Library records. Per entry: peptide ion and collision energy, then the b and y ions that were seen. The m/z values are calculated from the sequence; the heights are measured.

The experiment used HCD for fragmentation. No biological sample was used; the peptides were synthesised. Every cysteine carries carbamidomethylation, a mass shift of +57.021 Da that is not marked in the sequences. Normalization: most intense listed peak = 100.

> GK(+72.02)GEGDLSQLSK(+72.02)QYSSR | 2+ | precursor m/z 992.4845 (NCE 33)
175.119 60 y1
258.145 47 b2
262.151 24 y2
315.166 22 b3
349.183 30 y3
444.209 16 b4
512.246 33 y4
616.257 5 b6
640.305 39 y5
840.421 27 y6
927.453 97 y7
1040.537 61 y8
1168.596 48 y9
1255.628 100 y10
1368.712 32 y11
1540.760 36 y13
1726.824 27 y15

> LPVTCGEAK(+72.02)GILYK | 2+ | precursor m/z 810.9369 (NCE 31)
147.113 74 y1
211.144 100 b2
310.176 38 y2
310.213 24 b3
411.260 5 b4
423.260 26 y3
514.758 9 b9^2+
536.344 7 y4
593.366 19 y5
705.869 1 y12^2+
757.355 1 b7
793.482 15 y6
864.519 24 y7
1028.508 2 b9
1050.583 24 y9
1311.661 3 y11

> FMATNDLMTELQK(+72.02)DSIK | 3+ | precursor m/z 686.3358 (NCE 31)
147.113 57 y1
260.197 5 y2
279.116 12 b2
347.229 33 y3
452.261 55 y7^2+
462.256 8 y4
632.826 23 y10^2+
662.372 100 y5
680.271 44 b6
790.430 99 y6
793.355 20 b7
903.515 41 y7
1032.557 73 y8
1133.605 31 y9

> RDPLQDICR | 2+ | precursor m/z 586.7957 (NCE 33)
175.119 100 y1
272.135 24 b2
305.669 1 b5^2+
335.150 1 y2
448.234 21 y3
451.232 4 y7^2+
482.272 2 b4
563.261 2 y4
610.331 2 b5
691.319 2 y5
725.358 25 b6
838.442 5 b7
901.456 36 y7
998.472 3 b8
1016.483 7 y8